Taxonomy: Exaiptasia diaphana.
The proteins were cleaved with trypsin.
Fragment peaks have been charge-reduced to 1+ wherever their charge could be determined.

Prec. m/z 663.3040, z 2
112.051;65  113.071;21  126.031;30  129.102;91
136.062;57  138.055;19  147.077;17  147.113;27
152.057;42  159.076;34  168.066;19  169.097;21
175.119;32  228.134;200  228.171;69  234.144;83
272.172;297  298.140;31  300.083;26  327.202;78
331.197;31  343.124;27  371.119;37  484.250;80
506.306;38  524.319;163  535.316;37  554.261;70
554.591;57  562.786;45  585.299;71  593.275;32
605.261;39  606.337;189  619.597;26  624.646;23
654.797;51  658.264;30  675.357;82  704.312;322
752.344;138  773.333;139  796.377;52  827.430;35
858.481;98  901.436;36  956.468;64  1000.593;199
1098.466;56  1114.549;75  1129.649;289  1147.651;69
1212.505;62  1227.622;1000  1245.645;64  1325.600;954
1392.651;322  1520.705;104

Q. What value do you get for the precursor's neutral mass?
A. 1324.593 Da. Working: subtract the proton mass 1.00728 from the m/z, then multiply by 2.

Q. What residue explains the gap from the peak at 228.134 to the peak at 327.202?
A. Gap: 99.068 | Match: valine (V) | Residue mass: 99.068

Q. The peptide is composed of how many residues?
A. The peptide has 11 residues.

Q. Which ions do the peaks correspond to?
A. 175.119: y1 +R, 272.172: y2 +P, 704.312: y6, 1098.466: y9 +VKS[Phospho], 1212.505: y10 +N, 228.134: b2 +IN, 327.202: b3 +V, 606.337: y6-H3PO4, 773.333: y7-H3PO4, 901.436: y8-H3PO4, 1114.549: y10-H3PO4, 524.319: b5-H3PO4, 956.468: b9-H3PO4, 654.797: precursor-NH3 2+, 1325.600: precursor

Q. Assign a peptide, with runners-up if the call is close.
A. {"INVKS[Phospho]PPAS[Phospho]PR": "99%"}

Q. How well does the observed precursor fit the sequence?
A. theoretical_mz=663.3044; error=-0.5 ppm.